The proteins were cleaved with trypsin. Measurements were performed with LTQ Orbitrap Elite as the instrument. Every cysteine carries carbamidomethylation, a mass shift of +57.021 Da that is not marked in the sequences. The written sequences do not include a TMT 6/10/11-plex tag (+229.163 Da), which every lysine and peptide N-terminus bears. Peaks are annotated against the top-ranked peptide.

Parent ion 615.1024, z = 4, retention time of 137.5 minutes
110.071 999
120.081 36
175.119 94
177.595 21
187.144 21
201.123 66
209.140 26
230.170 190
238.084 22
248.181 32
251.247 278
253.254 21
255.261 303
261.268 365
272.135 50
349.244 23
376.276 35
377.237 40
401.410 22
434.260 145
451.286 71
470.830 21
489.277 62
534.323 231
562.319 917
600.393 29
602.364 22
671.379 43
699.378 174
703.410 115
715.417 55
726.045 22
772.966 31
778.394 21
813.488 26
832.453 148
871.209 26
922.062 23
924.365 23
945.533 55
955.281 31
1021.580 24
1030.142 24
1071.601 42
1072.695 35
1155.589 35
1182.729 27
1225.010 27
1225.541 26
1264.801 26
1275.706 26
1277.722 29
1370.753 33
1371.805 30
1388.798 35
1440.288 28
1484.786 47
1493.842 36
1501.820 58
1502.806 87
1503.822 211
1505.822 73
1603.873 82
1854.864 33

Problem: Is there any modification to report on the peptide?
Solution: No.

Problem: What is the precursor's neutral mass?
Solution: 2456.380 Da = 4 × (m/z − 1.00728).

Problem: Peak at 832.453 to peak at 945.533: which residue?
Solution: The observed gap, 113.080, agrees with the residue mass of leucine or isoleucine (L/I), 113.084.

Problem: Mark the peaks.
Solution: y(1)+ +R 175.119, y(4)+ +TVN 489.277, y(5)+ +I 602.364, y(6)+ +T 703.410, y(7)+ +E 832.453, y(8)+ +L 945.533, y(11)++ +IEK 772.966, b(1)+ +F 377.237, b(2)+ +G 434.260, b(3)+ +Q 562.319, b(4)+ +H 699.378, b(8)+ 1155.589, y(2)-NH3+ 272.135, a(1)+ 349.244, a(3)+ 534.323, a(4)+ 671.379, int. TV 201.123, int. IEK 600.393, int. DIEK 715.417, Imm-H 110.071, Imm-F 120.081, tag ion 230.170

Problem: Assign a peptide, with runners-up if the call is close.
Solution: FGQHVDIEKLETITVNR
Certainty: 0.99

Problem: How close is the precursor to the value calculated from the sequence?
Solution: Theory gives m/z 615.1021; the error is then +0.5 ppm.

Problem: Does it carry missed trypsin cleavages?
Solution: Yes, 1: after K9.